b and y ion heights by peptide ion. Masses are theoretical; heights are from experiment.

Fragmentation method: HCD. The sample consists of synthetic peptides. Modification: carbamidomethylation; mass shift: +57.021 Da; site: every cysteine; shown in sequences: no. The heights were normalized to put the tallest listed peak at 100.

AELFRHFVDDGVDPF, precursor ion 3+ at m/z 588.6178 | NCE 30
166.086 13 y1
201.087 8 b2
263.139 100 y2
314.171 4 b3
377.703 3 b6^2
378.166 10 y3
451.238 10 b7^2
500.772 9 b8^2
558.285 17 b9^2
615.799 27 b10^2
617.341 6 b5
644.309 58 b11^2
693.844 13 b12^2
751.357 96 b13^2
754.399 12 b6
799.884 2 b14^2
901.468 8 b7
1000.536 8 b8
1115.563 2 b9
1287.612 4 b11

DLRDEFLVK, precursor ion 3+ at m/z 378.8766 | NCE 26
147.113 100 y1
180.136 8 y3^2
193.113 2 b3^2
229.118 13 b2
246.181 81 y2
250.627 4 b4^2
253.670 9 y4^2
315.148 4 b5^2
359.265 75 y3
385.219 15 b3
453.756 75 y7^2
500.246 29 b4
506.334 37 y4
510.298 19 y8^2
629.289 100 b5
635.376 1 y5
750.403 2 y6
776.357 34 b6
889.441 5 b7

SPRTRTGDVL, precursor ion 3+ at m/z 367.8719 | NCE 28
132.102 7 y1
185.092 1 b2
231.170 1 y2
299.675 1 b5^2
350.198 1 b6^2
378.709 1 b7^2
436.223 100 b8^2
485.757 10 b9^2
507.788 1 y9^2
871.438 1 b8